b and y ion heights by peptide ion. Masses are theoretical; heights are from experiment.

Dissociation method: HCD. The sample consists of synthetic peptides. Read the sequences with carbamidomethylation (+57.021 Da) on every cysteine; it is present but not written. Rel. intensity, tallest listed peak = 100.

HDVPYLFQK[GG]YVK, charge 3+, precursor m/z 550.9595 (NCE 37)
147.113  27 [y1]
225.111  1 [b4++]
246.181  10 [y2]
253.093  50 [b2]
352.162  100 [b3]
409.245  17 [y3]
449.214  30 [b4]
463.758  2 [y6++]
612.278  77 [b5]
651.382  37 [y4]
725.362  30 [b6]
779.441  23 [y5]
872.430  5 [b7]
926.509  37 [y6]
1000.489  3 [b8]
1039.594  7 [y7]

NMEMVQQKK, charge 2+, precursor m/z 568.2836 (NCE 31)
147.113  36 [y1]
246.091  57 [b2]
275.208  7 [y2]
375.133  70 [b3]
403.266  21 [y3]
445.742  8 [y7++]
506.174  19 [b4]
511.262  57 [y8++]
531.325  25 [y4]
630.393  58 [y5]
761.434  100 [y6]
890.476  97 [y7]
1021.517  11 [y8]

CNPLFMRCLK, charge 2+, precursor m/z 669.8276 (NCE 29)
147.113  19 [y1]
260.197  3 [y2]
275.081  50 [b2]
372.134  8 [b3]
420.228  3 [y3]
485.218  6 [b4]
532.791  81 [y8++]
576.329  11 [y4]
589.812  9 [y9++]
707.369  23 [y5]
854.438  39 [y6]
919.428  3 [b7]
967.522  11 [y7]
1064.574  100 [y8]
1079.458  7 [b8]
1192.542  4 [b9]

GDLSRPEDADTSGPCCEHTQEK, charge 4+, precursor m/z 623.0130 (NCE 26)
147.113  8 [y1]
173.056  20 [b2]
276.155  7 [y2]
286.140  9 [b3]
373.172  5 [b4]
396.831  5 [y9+++]
404.214  6 [y3]
415.838  9 [y10+++]
435.701  7 [b8++]
444.848  7 [y11+++]
471.220  11 [b9++]
478.531  11 [y12+++]
505.262  12 [y4]
528.733  8 [b10++]
529.273  12 [b5]
546.216  5 [y8++]
579.257  18 [b11++]
594.742  45 [y9++]
642.321  5 [y5]
654.260  5 [y17+++]
666.769  82 [y11++]
706.293  13 [y18+++]
717.293  39 [y12++]
735.304  100 [y19+++]
772.999  72 [y20+++]
774.806  30 [y13++]
810.325  7 [y14++]
867.838  6 [y15++]
870.395  10 [b8]
941.432  11 [b9]
1056.459  15 [b10]

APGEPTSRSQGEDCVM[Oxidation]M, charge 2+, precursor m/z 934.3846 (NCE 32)
169.097  25 [b2]
226.119  35 [b3]
355.161  100 [b4]
553.262  8 [b6]
640.294  3 [b7]
708.781  4 [y12++]
757.308  78 [y13++]
821.829  3 [y14++]
850.340  4 [y15++]
898.866  34 [y16++]
1228.475  18 [y10]
1315.508  24 [y11]
1416.555  12 [y12]
1513.608  46 [y13]
1699.672  4 [y15]

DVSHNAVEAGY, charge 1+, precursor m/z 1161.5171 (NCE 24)
439.194  17 [b4]
553.237  33 [b5]
624.274  61 [b6]
723.331  100 [y7]
852.385  69 [b8]
860.390  12 [y8]
923.422  82 [b9]
947.422  16 [y9]
980.443  31 [b10]
1046.490  4 [y10]

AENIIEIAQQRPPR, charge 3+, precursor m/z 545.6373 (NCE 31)
175.119  2 [y1]
201.087  14 [b2]
315.130  18 [b3]
369.224  4 [y3]
391.225  1 [y6++]
426.744  5 [y7++]
428.214  5 [b4]
483.286  13 [y8++]
547.807  44 [y9++]
604.349  100 [y10++]
660.891  20 [y11++]
717.912  48 [y12++]
782.434  2 [y13++]

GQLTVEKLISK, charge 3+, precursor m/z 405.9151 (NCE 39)
147.113  53 [y1]
186.087  64 [b2]
234.145  100 [y2]
299.171  3 [b3]
347.229  49 [y3]
359.229  3 [y6++]
408.763  8 [y7++]
459.287  8 [y8++]
460.313  39 [y4]
588.408  32 [y5]
717.451  56 [y6]
816.519  17 [y7]
917.567  8 [y8]

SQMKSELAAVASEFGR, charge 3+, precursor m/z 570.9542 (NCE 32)
175.119  5 [y1]
216.098  14 [b2]
232.140  4 [y2]
298.145  2 [y5++]
347.138  3 [b3]
379.209  24 [y3]
383.198  2 [y7++]
402.700  6 [b7++]
438.218  16 [b8++]
473.737  13 [b9++]
475.233  2 [b4]
508.251  17 [y4]
523.271  3 [b10++]
562.265  1 [b5]
595.283  75 [y5]
666.321  100 [y6]
691.308  9 [b6]
748.382  2 [y14++]
765.389  25 [y7]
804.392  12 [b7]
836.426  13 [y8]
875.429  18 [b8]
907.463  3 [y9]
946.466  36 [b9]
1045.535  2 [b10]

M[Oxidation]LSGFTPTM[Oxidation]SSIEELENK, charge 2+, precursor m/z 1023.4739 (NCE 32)
147.113  8 [y1]
261.127  86 [b2]
261.156  35 [y2]
348.159  30 [b3]
390.198  15 [y3]
405.180  15 [b4]
503.282  25 [y4]
552.249  13 [b5]
632.325  28 [y5]
653.296  19 [b6]
697.329  37 [y12++]
747.853  10 [y13++]
761.368  36 [y6]
874.452  12 [y7]
961.484  20 [y8]
1048.516  25 [y9]
1195.551  12 [y10]
1296.599  10 [y11]
1393.651  100 [y12]
1494.699  26 [y13]
1641.768  5 [y14]
1698.789  9 [y15]
1785.821  8 [y16]

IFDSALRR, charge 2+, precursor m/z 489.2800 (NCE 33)
175.119  100 [y1]
258.174  2 [y4++]
261.160  9 [b2]
301.690  94 [y5++]
359.204  8 [y6++]
376.187  4 [b3]
432.738  38 [y7++]
444.304  3 [y3]
515.341  2 [y4]
534.256  2 [b5]
602.373  10 [y5]
717.400  19 [y6]
803.441  18 [b7]
864.469  10 [y7]

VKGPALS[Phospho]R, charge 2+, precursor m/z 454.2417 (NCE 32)
175.119  26 [y1]
228.171  100 [b2]
285.192  20 [b3]
340.660  3 [y6++]
342.117  3 [y2]
404.707  6 [y7++]
526.238  6 [y4]
623.291  8 [y5]
680.313  64 [y6]